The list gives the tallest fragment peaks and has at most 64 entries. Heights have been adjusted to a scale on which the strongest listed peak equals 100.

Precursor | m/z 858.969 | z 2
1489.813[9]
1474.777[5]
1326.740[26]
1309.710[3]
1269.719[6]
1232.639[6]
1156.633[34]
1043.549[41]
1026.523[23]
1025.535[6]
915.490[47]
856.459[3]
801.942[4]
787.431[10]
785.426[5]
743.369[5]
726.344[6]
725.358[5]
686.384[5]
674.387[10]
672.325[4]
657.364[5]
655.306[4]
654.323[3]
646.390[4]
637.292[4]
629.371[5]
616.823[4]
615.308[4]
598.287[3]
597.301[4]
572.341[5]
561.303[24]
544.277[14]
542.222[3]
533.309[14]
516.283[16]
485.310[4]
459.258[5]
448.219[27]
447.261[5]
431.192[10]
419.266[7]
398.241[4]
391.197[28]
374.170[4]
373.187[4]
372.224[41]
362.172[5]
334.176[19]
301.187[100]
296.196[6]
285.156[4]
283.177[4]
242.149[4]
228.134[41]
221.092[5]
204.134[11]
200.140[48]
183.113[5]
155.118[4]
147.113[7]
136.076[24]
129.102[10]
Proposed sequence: NLYGLIQGATNSIAPGK
Conf.: 99%
Other candidates: n/a
PTMs: none; Molecular formula: C76H125N21O24; Monoisotopic mass: 1715.9206 Da; Intensity explained: 86%; Backbone bonds with an ion: 15 of 16; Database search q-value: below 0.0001; Taxon: Photorhabdus laumondii; Measured neutral mass: 1715.923 Da
Ion assignments:
m/z 129.102: y_1-H2O
m/z 136.076: Y immonium
m/z 147.113: y_1
m/z 200.140: a_2
m/z 204.134: y_2
m/z 221.092: int(YG)
m/z 228.134: b_2
m/z 242.149: int(IQ)
m/z 283.177: y_3-H2O
m/z 301.187: y_3
m/z 334.176: int(LYG)
m/z 372.224: y_4
m/z 373.187: b_3-H2O
m/z 374.170: b_3-NH3
m/z 391.197: b_3
m/z 431.192: b_4-NH3
m/z 447.261: int(LYGL)
m/z 448.219: b_4
m/z 485.310: y_5
m/z 533.309: a_5
m/z 544.277: b_5-NH3
m/z 561.303: b_5
m/z 572.341: y_6
m/z 646.390: a_6
m/z 657.364: b_6-NH3
m/z 674.387: b_6
m/z 686.384: y_7
m/z 785.426: b_7-NH3
m/z 787.431: y_8
m/z 801.942: y_16^2
m/z 915.490: y_10
m/z 1025.535: y_11-H2O
m/z 1026.523: y_11-NH3
m/z 1043.549: y_11
m/z 1156.633: y_12
m/z 1232.639: b_12
m/z 1269.719: y_13
m/z 1309.710: y_14-NH3
m/z 1326.740: y_14
m/z 1489.813: y_15

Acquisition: The biological material was derived from Photorhabdus laumondii. Peptides were produced with trypsin as the protease. What were the spectra measured on? Q Exactive.